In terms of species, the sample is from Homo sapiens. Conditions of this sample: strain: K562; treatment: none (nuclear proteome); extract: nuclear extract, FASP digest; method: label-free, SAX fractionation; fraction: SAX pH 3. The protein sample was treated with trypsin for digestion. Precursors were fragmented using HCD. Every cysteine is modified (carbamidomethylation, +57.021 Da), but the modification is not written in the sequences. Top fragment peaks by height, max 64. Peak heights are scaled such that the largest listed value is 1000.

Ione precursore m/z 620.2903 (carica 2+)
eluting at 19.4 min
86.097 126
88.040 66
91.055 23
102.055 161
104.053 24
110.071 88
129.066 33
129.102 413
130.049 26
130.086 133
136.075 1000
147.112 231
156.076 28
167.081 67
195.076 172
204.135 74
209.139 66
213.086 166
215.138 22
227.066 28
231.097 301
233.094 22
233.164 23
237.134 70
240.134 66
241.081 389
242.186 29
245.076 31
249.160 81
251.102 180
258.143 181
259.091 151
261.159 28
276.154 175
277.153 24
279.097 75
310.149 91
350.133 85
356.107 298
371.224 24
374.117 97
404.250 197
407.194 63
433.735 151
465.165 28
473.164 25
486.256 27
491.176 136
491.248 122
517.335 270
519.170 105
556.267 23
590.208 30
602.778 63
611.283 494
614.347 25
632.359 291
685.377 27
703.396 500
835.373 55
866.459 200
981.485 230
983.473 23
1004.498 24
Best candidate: EEDYADLKEK
Chance of being right: 0.99
Next best: none found
Mods: none
Molecular formula: C53H82N12O22
Mass error: -0.5 ppm
Cleavages seen: 8 of 9
Protein's organism: Homo sapiens
Observed mass: 1238.566 Da
Residues whose order the peaks leave open: none
Ions assigned:
136.075 Imm-Y
703.396 y6
611.283 p-H2O 2+
129.102 y1-H2O
241.081 b2-H2O
231.097 a2
356.107 b3-H2O
632.359 y5
517.335 y4
147.112 y1
981.485 y8
866.459 y7
404.250 y3
258.143 y2-H2O
251.102 int DY-CO
276.154 y2
102.055 a1
433.735 y7 2+
259.091 b2
130.086 y1-NH3
86.097 Imm-L/I
491.248 y8 2+
519.170 b4-H2O
374.117 b3
350.133 int DYA
279.097 int DY
88.040 Imm-D
245.076 int ED
590.208 b5-H2O
242.186 int LK
227.066 int ED-H2O
486.256 int DLKE
614.347 y5-H2O